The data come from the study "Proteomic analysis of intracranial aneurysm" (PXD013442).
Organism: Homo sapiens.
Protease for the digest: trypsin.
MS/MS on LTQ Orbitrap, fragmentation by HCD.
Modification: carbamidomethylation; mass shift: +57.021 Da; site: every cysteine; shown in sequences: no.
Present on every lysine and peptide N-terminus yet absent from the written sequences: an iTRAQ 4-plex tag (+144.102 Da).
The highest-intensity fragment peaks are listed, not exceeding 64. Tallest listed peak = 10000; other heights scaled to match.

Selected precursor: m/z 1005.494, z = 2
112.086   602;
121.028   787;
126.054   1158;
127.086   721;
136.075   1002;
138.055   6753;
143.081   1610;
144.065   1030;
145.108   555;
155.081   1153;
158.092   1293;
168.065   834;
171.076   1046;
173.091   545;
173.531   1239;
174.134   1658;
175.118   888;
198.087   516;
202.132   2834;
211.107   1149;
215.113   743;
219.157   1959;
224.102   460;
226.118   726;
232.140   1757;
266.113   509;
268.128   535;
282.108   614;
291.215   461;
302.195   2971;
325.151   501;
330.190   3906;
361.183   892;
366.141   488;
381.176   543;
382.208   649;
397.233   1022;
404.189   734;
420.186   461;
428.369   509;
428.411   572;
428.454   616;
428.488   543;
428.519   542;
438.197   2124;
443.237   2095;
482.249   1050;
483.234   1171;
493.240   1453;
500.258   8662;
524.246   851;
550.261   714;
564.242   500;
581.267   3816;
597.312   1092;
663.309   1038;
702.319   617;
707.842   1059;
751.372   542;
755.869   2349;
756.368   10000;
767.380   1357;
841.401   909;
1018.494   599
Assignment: GQP(+15.99)GPP(+15.99)GPQGPP(+15.99)GIGYEGR
Estimated confidence: 70%
Close rivals: another sequence or form (prob. 30%)
Precursor neutral mass: 2008.973 Da
Ions assigned: {"112.086": "Imm-R-17", "127.086": "GP-28 internal", "136.075": "Imm-Y", "143.081": "P(+15.99)G-28 internal", "145.108": "tag ion", "155.081": "GP internal", "158.092": "y_1-17", "171.076": "P(+15.99)G internal", "174.134": "a_1", "175.118": "y_1", "202.132": "b_1", "211.107": "PP(+15.99) internal", "215.113": "y_2-17", "226.118": "PQ internal", "232.140": "y_2", "268.128": "P(+15.99)GP internal", "302.195": "a_2", "325.151": "GPP(+15.99)G internal", "330.190": "b_2", "361.183": "y_3", "381.176": "P(+15.99)GPP(+15.99) internal", "438.197": "P(+15.99)GPP(+15.99)G internal", "443.237": "b_3", "482.249": "b_4-18", "483.234": "b_4-17", "493.240": "PP(+15.99)GPQ internal", "500.258": "b_4", "524.246": "y_4", "550.261": "PP(+15.99)GPQG internal", "564.242": "y_5-17", "581.267": "y_5", "597.312": "b_5", "751.372": "y_7", "755.869": "y_15^2", "767.380": "b_7", "1018.494": "y_10"}